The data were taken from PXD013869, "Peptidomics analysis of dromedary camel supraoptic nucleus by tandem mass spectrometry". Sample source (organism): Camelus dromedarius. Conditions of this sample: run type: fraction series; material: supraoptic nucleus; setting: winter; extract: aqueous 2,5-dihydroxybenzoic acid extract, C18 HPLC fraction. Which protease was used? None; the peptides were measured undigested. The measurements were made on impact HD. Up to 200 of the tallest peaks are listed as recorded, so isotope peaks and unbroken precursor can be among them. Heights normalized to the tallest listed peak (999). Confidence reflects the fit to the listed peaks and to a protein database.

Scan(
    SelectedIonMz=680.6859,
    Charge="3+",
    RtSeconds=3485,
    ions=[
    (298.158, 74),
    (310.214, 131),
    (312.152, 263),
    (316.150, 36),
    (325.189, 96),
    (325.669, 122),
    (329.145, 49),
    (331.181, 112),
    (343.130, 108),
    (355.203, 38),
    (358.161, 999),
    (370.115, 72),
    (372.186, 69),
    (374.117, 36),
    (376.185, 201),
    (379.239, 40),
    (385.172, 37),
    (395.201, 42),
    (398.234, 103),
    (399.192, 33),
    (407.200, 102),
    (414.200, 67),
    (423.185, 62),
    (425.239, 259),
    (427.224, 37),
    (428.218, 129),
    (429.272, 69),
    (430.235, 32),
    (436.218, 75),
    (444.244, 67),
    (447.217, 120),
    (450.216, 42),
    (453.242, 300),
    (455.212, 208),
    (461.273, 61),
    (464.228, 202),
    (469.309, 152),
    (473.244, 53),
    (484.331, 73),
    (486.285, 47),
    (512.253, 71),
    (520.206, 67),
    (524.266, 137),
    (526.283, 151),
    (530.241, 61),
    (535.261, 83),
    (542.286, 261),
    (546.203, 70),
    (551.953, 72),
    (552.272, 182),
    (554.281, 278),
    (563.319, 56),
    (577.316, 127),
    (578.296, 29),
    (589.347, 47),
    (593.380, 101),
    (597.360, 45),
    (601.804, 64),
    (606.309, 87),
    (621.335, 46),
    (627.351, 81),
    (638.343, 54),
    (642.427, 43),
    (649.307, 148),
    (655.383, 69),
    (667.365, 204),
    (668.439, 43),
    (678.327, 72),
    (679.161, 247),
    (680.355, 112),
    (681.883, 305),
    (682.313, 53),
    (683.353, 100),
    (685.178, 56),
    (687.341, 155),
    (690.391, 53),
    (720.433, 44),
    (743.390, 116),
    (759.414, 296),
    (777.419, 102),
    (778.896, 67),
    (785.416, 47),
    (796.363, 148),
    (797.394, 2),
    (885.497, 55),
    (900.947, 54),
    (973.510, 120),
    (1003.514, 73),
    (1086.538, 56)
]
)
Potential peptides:
1. IEDPVISLSGDHSIIGRTM, probability 99%
Mods: none | Molecular formula: C87H146N24O30S | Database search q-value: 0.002 | Measured neutral mass: 2039.036 Da | Order not fixed by the main ion series: I1-D3, S7-S9, G10-H12, R17-M19
Peak annotations:
y(3): 407.200
y(4): 464.228
y(5): 577.316
y(6): 690.391
y(7): 777.419
y(10): 1086.538
y(13)^2: 687.341
b(3): 358.161
b(4): 455.212
b(5): 554.281
b(6): 667.365
y(7)-H2O: 759.414
y(10)-NH3^2: 535.261
y(13)-H2O^2: 678.327
a(5): 526.283
int(PVI): 310.214
int(DPV): 312.152
int(DPVI): 425.239
int(PVISLS): 597.360